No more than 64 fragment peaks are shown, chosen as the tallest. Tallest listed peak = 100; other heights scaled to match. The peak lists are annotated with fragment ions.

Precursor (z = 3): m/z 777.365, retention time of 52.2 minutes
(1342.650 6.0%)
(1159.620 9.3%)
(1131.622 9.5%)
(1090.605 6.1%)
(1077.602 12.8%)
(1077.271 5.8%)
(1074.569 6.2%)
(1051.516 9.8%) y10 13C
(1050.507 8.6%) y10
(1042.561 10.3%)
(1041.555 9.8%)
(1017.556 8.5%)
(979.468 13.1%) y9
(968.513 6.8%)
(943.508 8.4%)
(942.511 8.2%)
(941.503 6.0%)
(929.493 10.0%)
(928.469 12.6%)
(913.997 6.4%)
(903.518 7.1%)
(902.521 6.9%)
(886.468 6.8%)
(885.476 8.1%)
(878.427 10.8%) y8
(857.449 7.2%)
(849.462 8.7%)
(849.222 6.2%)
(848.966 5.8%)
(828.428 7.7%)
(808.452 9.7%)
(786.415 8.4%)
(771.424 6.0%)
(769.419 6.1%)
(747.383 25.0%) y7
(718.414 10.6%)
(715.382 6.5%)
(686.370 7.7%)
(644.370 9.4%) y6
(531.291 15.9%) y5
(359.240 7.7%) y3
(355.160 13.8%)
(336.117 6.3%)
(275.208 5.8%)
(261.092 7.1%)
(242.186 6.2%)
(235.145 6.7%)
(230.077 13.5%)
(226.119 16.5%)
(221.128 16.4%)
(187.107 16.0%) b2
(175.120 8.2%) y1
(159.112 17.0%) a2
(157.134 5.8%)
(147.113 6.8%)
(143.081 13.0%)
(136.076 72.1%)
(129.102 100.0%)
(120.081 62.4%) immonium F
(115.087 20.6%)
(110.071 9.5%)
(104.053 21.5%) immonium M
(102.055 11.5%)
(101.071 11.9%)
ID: SVVDAGDPTFSGFATMCLGDIAR
Chance of being right: 90%
Elemental formula: C100H156N26O34S2; Monoisotopic mass: 2329.0719 Da; Organism: Akkermansia muciniphila; Observed mass: 2329.073 Da

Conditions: This sample is of Akkermansia muciniphila ATCC BAA-835 origin. Recorded for this sample: strain: MucT (ATCC BAA-835); material: cells; medium: basal medium; treatment: vehicle control; time: 21 h. Digest: trypsin. Spectra from Orbitrap Exploris 480, fragmentation method HCD.